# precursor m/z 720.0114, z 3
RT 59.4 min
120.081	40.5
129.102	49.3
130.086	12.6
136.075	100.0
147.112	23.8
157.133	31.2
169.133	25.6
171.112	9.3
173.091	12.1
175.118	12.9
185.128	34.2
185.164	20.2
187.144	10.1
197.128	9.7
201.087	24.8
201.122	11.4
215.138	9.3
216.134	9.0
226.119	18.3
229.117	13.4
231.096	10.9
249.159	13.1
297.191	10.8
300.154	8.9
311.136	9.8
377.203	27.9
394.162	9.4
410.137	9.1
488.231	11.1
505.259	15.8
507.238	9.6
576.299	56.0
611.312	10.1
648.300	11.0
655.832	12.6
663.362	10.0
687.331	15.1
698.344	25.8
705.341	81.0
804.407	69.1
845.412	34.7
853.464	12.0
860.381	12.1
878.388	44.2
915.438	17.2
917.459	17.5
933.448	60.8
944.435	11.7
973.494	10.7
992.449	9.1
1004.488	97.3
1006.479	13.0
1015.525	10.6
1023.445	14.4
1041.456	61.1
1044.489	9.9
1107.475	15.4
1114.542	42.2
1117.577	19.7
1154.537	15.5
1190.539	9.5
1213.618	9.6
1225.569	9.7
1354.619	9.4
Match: SKETAMTEYIAEVEAQTEK
Reliability: 99%
Other candidates: -
Elemental formula: C91H148N22O36S
Bond coverage: 13 of 18
Measured neutral mass: 2157.012 Da
Labelled peaks:
129.102  y1-H2O
130.086  y1-NH3
136.075  imm Y
147.112  y1
157.133  int(IA-CO)
173.091  b3²⁺
185.128  int(IA)
201.087  int(AE)
201.122  int(EV-CO)
216.134  b2
229.117  int(EV)
231.096  int(ET)
300.154  int(AEV)
377.203  y3
394.162  int(TEY)
488.231  y4-NH3
505.259  y4
576.299  y5
648.300  b6
687.331  y6-H2O
705.341  y6
804.407  y7
860.381  b8-H2O
878.388  b8
915.438  y8-H2O
933.448  y8
1004.488  y9
1023.445  b9-H2O
1041.456  b9
1117.577  y10
1154.537  b10
1225.569  b11
1354.619  b12

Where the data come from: Peptides were generated by digestion with trypsin. Note that fragmentation was by HCD.